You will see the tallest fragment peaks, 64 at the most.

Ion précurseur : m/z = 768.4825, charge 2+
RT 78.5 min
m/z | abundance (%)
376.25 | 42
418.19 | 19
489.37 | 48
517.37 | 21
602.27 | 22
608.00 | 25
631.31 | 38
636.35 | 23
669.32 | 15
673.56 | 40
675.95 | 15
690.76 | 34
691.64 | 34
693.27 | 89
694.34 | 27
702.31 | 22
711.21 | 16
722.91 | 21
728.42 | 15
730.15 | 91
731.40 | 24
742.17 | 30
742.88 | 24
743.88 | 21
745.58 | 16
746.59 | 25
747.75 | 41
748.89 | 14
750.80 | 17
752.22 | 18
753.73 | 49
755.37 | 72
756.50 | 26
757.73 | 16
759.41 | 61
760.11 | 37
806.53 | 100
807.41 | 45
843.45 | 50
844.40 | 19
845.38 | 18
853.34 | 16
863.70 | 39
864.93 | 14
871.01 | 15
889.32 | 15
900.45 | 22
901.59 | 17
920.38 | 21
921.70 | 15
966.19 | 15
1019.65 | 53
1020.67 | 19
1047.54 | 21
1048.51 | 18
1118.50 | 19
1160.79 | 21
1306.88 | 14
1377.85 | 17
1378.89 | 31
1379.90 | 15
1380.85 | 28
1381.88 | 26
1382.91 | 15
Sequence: [TMT6plex]-STVNVLGFLK[TMT6plex]
Confidence: 99%
Formula: C66[13C]8H124N14[15N]2O18
Matched intensity: 39%
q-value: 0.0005
Taxon: Homo sapiens
Observed mass: 1534.950 Da
Peak assignments: 376.25 (y1), 418.19 (b2), 489.37 (y2), 517.37 (b3), 631.31 (b4), 636.35 (y3), 693.27 (y4), 694.34 (y4 isotope), 759.41 (precursor-H2O^2), 806.53 (y5), 807.41 (y5 isotope), 843.45 (b6), 844.40 (b6 isotope), 900.45 (b7), 1019.65 (y7), 1020.67 (y7 isotope), 1047.54 (b8), 1048.51 (b8 isotope), 1160.79 (b9)

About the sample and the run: Sample origin: Homo sapiens. Sample conditions: material: cells (streptavidin-enriched proximity-labeled proteins); genotype: doxycycline-inducible AT1R-APEX overexpression; extract: biotin-streptavidin enrichment; method: TMT multiplexed labeling, Orbitrap. The digest was prepared with trypsin. Fragmentation was done with CID. Fragments were measured at unit resolution, so match them within 0.5 m/z.